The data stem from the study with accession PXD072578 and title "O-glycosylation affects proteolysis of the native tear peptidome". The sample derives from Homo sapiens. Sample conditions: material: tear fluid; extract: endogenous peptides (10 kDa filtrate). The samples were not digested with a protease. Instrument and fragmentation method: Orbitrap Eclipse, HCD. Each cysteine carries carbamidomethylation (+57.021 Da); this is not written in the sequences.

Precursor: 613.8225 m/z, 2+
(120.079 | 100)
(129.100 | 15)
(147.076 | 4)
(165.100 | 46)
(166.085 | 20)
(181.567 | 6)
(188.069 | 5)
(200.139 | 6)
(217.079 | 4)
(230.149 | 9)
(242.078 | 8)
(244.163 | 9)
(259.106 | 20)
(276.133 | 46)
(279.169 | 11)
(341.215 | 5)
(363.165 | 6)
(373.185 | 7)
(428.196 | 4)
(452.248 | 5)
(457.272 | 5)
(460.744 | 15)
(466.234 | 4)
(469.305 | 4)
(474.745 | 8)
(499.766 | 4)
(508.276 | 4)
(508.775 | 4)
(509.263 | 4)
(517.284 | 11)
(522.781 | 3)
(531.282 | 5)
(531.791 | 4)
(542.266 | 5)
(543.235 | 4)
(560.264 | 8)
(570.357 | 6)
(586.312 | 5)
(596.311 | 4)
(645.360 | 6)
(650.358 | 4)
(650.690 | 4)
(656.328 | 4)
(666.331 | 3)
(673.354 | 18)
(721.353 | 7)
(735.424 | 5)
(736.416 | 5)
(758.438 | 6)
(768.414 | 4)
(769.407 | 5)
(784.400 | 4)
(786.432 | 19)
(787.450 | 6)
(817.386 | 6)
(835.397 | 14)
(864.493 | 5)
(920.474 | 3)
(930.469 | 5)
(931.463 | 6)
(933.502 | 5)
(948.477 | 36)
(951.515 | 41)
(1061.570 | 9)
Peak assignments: 166.085 y1, 279.169 y2, 864.493 y7, 951.515 y8, 276.133 b2, 363.165 b3, 721.353 b6, 835.397 b7, 948.477 b8, 474.745 b8++, 1061.570 b9, 531.282 b9++, 933.502 y8-H2O, 259.106 b2-NH3, 817.386 b7-H2O, 930.469 b8-H2O, 931.463 b8-NH3, 466.234 b8-NH3++, 522.781 b9-NH3++, 230.149 int(TK), 120.079 imm F
Peptide: FQSETKNLLF
Probability correct: 99%
Alternatives: none close
Modifications: none | Molecular formula: C57H87N13O17 | Mass error: -3.1 ppm | Share of listed intensity explained: 55% | Bond coverage: 6 of 9 | Protein's organism: Homo sapiens | Order not fixed by the main ion series: F1-Q2, E4-K6